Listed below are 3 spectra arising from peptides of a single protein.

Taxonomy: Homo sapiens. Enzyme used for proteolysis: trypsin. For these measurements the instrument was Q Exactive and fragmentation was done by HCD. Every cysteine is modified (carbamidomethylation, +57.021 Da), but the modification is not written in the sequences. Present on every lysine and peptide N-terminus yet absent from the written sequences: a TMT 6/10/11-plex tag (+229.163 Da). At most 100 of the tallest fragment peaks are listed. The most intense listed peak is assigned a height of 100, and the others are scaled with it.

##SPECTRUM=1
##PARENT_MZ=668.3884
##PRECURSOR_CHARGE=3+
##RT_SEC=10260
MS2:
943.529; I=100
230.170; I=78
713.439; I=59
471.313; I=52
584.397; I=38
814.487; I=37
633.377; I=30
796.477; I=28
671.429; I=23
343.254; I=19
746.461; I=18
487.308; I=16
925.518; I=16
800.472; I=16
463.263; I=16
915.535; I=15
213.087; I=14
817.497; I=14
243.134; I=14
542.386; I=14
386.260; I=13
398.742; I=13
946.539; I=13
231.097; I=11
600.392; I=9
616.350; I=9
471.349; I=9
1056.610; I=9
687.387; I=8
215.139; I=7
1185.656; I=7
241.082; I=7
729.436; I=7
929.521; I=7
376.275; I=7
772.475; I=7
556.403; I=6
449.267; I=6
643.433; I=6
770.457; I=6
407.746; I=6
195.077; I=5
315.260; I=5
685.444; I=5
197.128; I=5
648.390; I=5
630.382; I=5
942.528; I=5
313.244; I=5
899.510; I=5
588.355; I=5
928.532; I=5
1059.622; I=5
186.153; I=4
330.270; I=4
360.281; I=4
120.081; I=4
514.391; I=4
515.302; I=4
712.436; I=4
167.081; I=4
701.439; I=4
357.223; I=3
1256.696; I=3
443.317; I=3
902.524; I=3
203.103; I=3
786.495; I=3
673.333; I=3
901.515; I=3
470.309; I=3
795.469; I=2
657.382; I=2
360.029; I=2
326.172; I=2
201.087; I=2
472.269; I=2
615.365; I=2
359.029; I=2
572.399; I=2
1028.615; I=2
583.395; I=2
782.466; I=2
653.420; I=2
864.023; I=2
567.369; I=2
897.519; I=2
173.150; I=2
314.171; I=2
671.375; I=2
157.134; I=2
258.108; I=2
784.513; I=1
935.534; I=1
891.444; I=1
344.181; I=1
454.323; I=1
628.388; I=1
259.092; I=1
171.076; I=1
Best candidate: LQLETEIEALKEE - fairly confident
Explained peaks:
343.254 → b1 +L
471.313 → b2 +Q
584.397 → b3 +L
713.439 → b4 +E
814.487 → b5 +T
943.529 → b6 +E
1056.610 → b7 +I
1185.656 → b8 +E
1256.696 → b9 +A
864.023 → b11^2 +LK
259.092 → y2-H2O
616.350 → y3-H2O
729.436 → y4-H2O
800.472 → y5-H2O
929.521 → y6-H2O
567.369 → b3-NH3
796.477 → b5-H2O
925.518 → b6-H2O
315.260 → a1
443.317 → a2
556.403 → a3
685.444 → a4
786.495 → a5
915.535 → a6
1028.615 → a7
201.087 → int. EA
203.103 → int. ET-CO
213.087 → int. ET-H2O
215.139 → int. LE-CO
231.097 → int. ET
243.134 → int. LE
314.171 → int. IEA
326.172 → int. LET-H2O
344.181 → int. LET
471.349 → int. LK
487.308 → int. KE
542.386 → int. ALK
600.392 → int. LKE
671.429 → int. EALK
230.170 → whole tag

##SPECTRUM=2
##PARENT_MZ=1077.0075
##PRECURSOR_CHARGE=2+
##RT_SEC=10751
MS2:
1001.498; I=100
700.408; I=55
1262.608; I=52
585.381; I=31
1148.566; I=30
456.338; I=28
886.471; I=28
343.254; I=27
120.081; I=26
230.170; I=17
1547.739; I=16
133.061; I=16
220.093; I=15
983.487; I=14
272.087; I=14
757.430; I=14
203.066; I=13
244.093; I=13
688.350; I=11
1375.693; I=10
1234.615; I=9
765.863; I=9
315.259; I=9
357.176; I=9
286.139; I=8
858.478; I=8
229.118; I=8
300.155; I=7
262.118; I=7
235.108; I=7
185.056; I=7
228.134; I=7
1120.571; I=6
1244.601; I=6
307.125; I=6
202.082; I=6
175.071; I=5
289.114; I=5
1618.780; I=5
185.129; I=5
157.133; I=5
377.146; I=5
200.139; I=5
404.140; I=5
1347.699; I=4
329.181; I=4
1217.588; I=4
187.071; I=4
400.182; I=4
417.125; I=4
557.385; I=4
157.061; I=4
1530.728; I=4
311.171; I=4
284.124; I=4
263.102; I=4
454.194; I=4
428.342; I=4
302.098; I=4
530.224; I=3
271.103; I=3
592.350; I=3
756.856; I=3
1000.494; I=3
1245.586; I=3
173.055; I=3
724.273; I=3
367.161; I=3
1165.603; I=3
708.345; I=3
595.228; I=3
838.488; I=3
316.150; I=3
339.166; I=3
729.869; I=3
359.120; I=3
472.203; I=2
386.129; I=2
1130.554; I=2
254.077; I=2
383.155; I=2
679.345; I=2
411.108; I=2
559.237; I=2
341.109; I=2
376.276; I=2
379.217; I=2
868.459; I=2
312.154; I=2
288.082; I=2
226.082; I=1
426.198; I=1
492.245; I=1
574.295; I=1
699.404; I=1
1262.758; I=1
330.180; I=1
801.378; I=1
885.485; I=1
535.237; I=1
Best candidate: LLEDGEDFNLGDALDSSN - confident
Explained peaks:
133.061 → y1 +N
220.093 → y2 +S
307.125 → y3 +S
535.237 → y5 +LD
343.254 → b1 +L
456.338 → b2 +L
585.381 → b3 +E
700.408 → b4 +D
757.430 → b5 +G
886.471 → b6 +E
1001.498 → b7 +D
1148.566 → b8 +F
1262.608 → b9 +N
1375.693 → b10 +L
1547.739 → b12 +GD
1618.780 → b13 +A
202.082 → y2-H2O
203.066 → y2-NH3
289.114 → y3-H2O
404.140 → y4-H2O
868.459 → b6-H2O
983.487 → b7-H2O
1130.554 → b8-H2O
1244.601 → b9-H2O
1245.586 → b9-NH3
1530.728 → b12-NH3
315.259 → a1
428.342 → a2
557.385 → a3
858.478 → a6
1120.571 → a8
1234.615 → a9
1347.699 → a10
157.061 → int. SS-H2O
157.133 → int. AL-CO
173.055 → int. DG
175.071 → int. SS
185.129 → int. AL
187.071 → int. GE
200.139 → int. NL-CO
228.134 → int. NL
229.118 → int. LD
235.108 → int. DF-CO
244.093 → int. GDA
262.118 → int. FN
263.102 → int. DF
286.139 → int. LGD
300.155 → int. DAL
302.098 → int. EDG
316.150 → int. LDS
357.176 → int. LGDA
377.146 → int. DFN
400.182 → int. NLGD
417.125 → int. DGED
120.081 → imm F
230.170 → whole tag

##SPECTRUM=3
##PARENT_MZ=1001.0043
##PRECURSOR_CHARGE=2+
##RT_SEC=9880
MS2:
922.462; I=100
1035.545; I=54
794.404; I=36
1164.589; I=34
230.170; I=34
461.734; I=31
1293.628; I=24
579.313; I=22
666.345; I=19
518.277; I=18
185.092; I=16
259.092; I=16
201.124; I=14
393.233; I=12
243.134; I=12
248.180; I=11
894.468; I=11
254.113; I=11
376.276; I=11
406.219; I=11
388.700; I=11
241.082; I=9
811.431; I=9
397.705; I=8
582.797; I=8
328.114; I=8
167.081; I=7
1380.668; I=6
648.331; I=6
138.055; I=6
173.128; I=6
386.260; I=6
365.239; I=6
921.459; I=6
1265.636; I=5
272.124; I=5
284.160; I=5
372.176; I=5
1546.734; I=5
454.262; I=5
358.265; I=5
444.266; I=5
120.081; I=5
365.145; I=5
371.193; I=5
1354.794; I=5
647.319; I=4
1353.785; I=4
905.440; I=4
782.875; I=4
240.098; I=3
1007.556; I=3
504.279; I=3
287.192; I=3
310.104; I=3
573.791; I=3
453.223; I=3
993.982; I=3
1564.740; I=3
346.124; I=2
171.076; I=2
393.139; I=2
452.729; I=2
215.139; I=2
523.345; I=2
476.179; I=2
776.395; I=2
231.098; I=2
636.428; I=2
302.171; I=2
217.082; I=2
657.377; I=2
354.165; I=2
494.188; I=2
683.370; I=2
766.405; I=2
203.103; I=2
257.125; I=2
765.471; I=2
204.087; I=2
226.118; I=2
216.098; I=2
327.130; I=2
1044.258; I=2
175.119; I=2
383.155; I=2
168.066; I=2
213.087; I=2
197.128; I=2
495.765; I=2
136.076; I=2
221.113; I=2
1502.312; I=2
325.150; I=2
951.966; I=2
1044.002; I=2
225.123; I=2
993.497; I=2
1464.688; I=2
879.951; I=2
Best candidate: YWSQQIEESTTVVTT - confident
Explained peaks:
221.113 → y2 +TT
393.233 → b1 +Y
579.313 → b2 +W
666.345 → b3 +S
794.404 → b4 +Q
922.462 → b5 +Q
1035.545 → b6 +I
1164.589 → b7 +E
1293.628 → b8 +E
1380.668 → b9 +S
203.103 → y2-H2O
302.171 → y3-H2O
648.331 → b3-H2O
776.395 → b4-H2O
905.440 → b5-NH3
1464.688 → b10-NH3
1564.740 → b11-H2O
365.239 → a1
766.405 → a4
894.468 → a5
1007.556 → a6
1265.636 → a8
173.128 → int. TV-CO
201.124 → int. TV
215.139 → int. IE-CO
216.098 → int. SQ
217.082 → int. ES
225.123 → int. IE-H2O
231.098 → int. EE-CO
241.082 → int. EE-H2O
243.134 → int. IE
257.125 → int. QQ
259.092 → int. EE
328.114 → int. EES-H2O
346.124 → int. EES
354.165 → int. IEE-H2O
371.193 → int. QIE
372.176 → int. IEE
136.076 → imm Y
230.170 → whole tag

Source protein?
Keratin, type I cytoskeletal 18 (KRT18, P05783).

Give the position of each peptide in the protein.
LQLETEIEALKEE (197-209), YWSQQIEESTTVVTT (270-284), LLEDGEDFNLGDALDSSN (383-400).

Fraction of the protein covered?
Coverage by residue: 46 of 430 (11%).